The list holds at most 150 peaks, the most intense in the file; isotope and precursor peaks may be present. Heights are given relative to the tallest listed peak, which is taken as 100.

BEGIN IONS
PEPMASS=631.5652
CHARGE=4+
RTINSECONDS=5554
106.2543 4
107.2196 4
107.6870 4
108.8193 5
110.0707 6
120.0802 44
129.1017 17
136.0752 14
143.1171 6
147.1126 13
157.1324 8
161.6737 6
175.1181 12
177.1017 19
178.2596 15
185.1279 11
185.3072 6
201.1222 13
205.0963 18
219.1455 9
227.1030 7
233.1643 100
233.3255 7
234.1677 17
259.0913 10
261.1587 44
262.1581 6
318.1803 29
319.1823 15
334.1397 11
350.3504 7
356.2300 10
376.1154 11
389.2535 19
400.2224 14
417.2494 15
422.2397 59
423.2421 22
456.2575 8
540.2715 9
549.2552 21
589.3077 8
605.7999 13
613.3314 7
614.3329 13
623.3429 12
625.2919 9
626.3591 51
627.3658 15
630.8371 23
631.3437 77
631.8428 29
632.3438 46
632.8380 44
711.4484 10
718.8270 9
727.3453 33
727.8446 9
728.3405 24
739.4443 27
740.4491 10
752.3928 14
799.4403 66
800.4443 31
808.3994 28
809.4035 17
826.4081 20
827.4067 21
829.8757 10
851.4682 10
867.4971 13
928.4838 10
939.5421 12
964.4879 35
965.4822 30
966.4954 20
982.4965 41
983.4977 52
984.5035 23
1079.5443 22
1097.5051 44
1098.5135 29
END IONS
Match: LRGELGLQAMEDLPEEEITDHK (confidence 90%)
Chemical formula: C107H175N29O39S
Precursor mass error: -0.2 ppm
Matched intensity: 17%
Cleavages seen: 8 of 21
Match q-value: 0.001
Order not shown by the fragments: L1-E4, L5-G6, A9-D12, P14-E17, I18-H21
Peaks accounted for:
y1	147.1126
y5	613.3314
y9	1097.5051
y9++	549.2552
y10++	605.7999
b4	456.2575
b6	626.3591
b7	739.4443
b8	867.4971
y1-H2O	129.1017
y12-H2O++	718.8270
a7	711.4484
imm. H	110.0707
b6 M+1	627.3658
b7 M+1	740.4491
y9 M+1	1098.5135

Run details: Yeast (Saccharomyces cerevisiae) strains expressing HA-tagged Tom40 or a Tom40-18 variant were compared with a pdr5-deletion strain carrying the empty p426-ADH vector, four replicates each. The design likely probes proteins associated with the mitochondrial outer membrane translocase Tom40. Sample conditions: organism: Saccharomyces cerevisiae. Proteolytic enzyme: trypsin. The technique used to fragment the peptides was HCD.